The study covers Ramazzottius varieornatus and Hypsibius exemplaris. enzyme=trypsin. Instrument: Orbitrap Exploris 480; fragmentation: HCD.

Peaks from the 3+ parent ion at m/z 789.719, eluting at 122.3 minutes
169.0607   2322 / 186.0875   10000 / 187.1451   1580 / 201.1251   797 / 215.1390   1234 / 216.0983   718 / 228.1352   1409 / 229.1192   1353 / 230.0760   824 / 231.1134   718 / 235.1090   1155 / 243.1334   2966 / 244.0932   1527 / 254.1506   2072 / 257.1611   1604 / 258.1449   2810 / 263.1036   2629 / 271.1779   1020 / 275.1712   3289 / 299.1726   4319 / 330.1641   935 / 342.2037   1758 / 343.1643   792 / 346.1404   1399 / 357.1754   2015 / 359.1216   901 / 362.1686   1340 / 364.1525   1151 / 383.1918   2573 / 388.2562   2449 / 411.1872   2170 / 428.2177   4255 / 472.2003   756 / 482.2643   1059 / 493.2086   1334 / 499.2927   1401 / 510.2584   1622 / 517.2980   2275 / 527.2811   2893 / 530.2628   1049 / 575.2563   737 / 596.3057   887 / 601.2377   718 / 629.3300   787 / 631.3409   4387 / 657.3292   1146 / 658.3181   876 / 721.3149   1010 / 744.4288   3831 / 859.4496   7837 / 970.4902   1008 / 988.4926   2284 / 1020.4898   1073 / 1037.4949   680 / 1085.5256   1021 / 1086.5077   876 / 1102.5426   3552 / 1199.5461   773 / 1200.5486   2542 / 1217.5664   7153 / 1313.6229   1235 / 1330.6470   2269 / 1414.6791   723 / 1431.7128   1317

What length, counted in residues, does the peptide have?
Its length is 20 residues.

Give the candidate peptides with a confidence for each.
ANLEVFDFTLDNEDLNELQK [0.99]

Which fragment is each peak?
169.06 is b2-NH3, 186.09 is b2, 187.15 is int. TL-CO, 201.13 is int. EV-CO, 215.14 is int. TL, 216.10 is int. NE-CO, 228.14 is int. NL, 229.12 is int. EV, 230.08 is int. DN, 235.11 is int. FD-CO, 243.13 is int. LE, 244.09 is int. NE, 257.16 is y2-H2O, 258.14 is y2-NH3, 263.10 is int. FD, 271.18 is a3, 275.17 is y2, 299.17 is b3, 330.16 is int. TLD, 342.20 is int. LEV, 343.16 is int. LDN, 346.14 is int. DFT-H2O, 357.18 is int. NLE, 359.12 is int. DNE, 362.17 is int. VFD, 364.15 is int. DFT, 388.26 is y3, 411.19 is b4-NH3, 428.22 is b4, 499.29 is y4-H2O, 510.26 is b5-NH3, 517.30 is y4, 527.28 is b5, 631.34 is y5, 657.33 is b6-NH3, 744.43 is y6, 859.45 is y7, 970.49 is y8-H2O, 988.49 is y8, 1037.49 is b9, 1085.53 is y9-NH3, 1102.54 is y9, 1199.55 is y10-H2O, 1200.55 is y10-NH3, 1217.57 is y10, 1313.62 is y11-NH3, 1330.65 is y11, 1414.68 is y12-NH3, 1431.71 is y12

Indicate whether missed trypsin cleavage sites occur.
No site was missed.

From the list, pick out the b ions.
b2, b3, b4, b5 and b9.

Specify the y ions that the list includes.
y2, y3, y4, y5, y6, y7, y8, y9, y10, y11 and y12.